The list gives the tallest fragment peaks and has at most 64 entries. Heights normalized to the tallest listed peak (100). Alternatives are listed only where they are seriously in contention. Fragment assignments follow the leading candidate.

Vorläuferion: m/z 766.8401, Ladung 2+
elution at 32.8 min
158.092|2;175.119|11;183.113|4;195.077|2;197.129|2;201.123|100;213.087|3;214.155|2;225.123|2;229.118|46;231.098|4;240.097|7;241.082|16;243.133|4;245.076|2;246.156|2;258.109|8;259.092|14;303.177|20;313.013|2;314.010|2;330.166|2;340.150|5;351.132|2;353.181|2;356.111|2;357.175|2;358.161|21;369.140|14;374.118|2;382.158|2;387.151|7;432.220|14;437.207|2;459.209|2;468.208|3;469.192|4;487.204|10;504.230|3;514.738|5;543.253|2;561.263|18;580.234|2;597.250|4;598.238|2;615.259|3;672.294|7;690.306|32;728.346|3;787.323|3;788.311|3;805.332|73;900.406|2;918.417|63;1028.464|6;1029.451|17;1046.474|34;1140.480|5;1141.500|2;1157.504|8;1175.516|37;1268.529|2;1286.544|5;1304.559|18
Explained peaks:
- y1, 175.119
- y2, 246.156
- y3, 303.177
- y4, 432.220
- y5, 561.263
- y6, 690.306
- y7, 805.332
- y8, 918.417
- y9, 1046.474
- y10, 1175.516
- y11, 1304.559
- b2, 229.118
- b3, 358.161
- b4, 487.204
- b5, 615.259
- b6, 728.346
- y1-NH3, 158.092
- y5-H2O, 543.253
- y6-H2O, 672.294
- y7-H2O, 787.323
- y7-NH3, 788.311
- y8-H2O, 900.406
- y9-H2O, 1028.464
- y9-NH3, 1029.451
- y9-H2O²⁺, 514.738
- y10-H2O, 1157.504
- y11-H2O, 1286.544
- b3-H2O, 340.150
- b4-H2O, 469.192
- b5-H2O, 597.250
- b5-NH3, 598.238
- a2, 201.123
- a3, 330.166
- a4, 459.209
- int(LE-H2O), 225.123
- int(EE-CO), 231.098
- int(EQ-H2O), 240.097
- int(EE-H2O), 241.082
- int(LE), 243.133
- int(DE), 245.076
- int(EQ), 258.109
- int(EE), 259.092
- int(DEE-H2O), 356.111
- int(QLD), 357.175
- int(EEQ-H2O), 369.140
- int(DEE), 374.118
- int(EEQ), 387.151
Possible sequences:
#1 DLEEQLDEEEGAR: 0.99
Monoisotopic mass: 1531.6638 Da
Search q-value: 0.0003
Source protein: Myosin-10 (MYH10, P35580)
Protein's organism: Homo sapiens
Precursor neutral mass: 1531.666 Da
Residues whose order the peaks leave open: D1-L2

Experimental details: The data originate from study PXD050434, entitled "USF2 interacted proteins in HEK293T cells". Organism(s): Homo sapiens. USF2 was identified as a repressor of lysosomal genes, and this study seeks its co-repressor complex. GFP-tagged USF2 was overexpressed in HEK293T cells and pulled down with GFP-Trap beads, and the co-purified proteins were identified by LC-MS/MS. Conditions of this sample: strain: HEK293T; material: cells; genotype: overexpression of GFP-USF2; treatment: GFP-Trap pull-down (bait GFP-USF2); extract: GFP-Trap eluate. Proteins were cut into peptides with trypsin. Spectra were recorded on Orbitrap Exploris 240 using HCD fragmentation.